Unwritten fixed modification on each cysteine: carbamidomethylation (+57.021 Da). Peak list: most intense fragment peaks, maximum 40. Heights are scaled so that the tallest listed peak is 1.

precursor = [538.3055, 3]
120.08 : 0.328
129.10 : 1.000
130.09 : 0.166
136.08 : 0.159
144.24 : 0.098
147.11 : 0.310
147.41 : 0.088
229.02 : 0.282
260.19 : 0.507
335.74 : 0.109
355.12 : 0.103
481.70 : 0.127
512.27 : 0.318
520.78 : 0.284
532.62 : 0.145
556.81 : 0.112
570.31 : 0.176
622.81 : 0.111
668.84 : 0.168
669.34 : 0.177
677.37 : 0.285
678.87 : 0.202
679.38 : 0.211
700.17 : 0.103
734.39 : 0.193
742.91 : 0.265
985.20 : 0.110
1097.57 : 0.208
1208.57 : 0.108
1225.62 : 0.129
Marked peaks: {"y1 +K": 147.11, "y2 +L": 260.19, "y12^2": 678.87, "y13^2 +Q": 742.91, "b9^2": 520.78, "b10^2 +V": 570.31, "b12^2 +VD": 677.37, "y1-H2O": 129.10, "y1-NH3": 130.09, "y13-NH3^2": 734.39, "b2-H2O^2": 120.08, "b9-NH3^2": 512.27, "b12-NH3^2": 668.84, "prec-NH3^3": 532.62, "b12-NH3^2+i": 669.34}
Best candidate: KQLERGDVNVVDLK, probability 0.90
Modifications: none | Molecular formula: C69H121N21O23 | Precursor error: +0.2 ppm | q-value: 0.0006 | Protein: Dual specificity calcium/calmodulin-dependent 3',5'-cyclic nucleotide phosphodiesterase 1A (PDE1A, P54750) | Taxon: Homo sapiens | Measured neutral mass: 1611.895 Da

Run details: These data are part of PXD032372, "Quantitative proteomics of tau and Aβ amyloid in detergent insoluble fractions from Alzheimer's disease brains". Organism(s): Homo sapiens. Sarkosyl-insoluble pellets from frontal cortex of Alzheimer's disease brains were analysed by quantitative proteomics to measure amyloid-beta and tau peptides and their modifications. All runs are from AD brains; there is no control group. Experimental condition: material: frontal cortex; clinical group: Alzheimer's disease. Cleaved with Lys-N. Spectra from Orbitrap Eclipse, fragmentation method HCD.